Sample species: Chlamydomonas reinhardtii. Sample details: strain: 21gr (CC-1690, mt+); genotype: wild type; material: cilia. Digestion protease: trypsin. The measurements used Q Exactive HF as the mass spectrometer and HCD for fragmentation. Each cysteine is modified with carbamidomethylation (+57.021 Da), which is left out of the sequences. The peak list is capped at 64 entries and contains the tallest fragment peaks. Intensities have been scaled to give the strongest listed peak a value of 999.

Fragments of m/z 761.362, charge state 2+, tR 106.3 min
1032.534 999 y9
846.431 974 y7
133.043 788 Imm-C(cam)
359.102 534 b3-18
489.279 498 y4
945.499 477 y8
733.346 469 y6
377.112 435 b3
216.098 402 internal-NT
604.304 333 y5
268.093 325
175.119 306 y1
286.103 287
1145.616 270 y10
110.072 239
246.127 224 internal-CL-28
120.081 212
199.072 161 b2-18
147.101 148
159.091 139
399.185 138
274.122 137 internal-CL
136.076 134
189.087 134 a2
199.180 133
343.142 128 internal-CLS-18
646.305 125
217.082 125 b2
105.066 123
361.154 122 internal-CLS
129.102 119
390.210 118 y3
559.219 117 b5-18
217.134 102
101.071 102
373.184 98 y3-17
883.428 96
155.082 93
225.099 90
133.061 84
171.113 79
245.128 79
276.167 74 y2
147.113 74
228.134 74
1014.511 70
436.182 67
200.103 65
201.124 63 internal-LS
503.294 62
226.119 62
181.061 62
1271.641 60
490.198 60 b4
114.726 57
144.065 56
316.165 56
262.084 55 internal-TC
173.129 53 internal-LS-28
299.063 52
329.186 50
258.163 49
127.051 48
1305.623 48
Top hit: DTCLSVLEDVNTR
Match confidence: 90%
Formula: C61H104N18O25S
Calculated mass: 1520.7141 Da
Source protein: AAA+ ATPase domain-containing protein (CHLRE_16g685450v5, A0A2K3CUR8)
Protein positions: 645-657
Protein's organism: Chlamydomonas reinhardtii
Observed mass: 1520.709 Da
Residues whose order the peaks leave open: D1-T2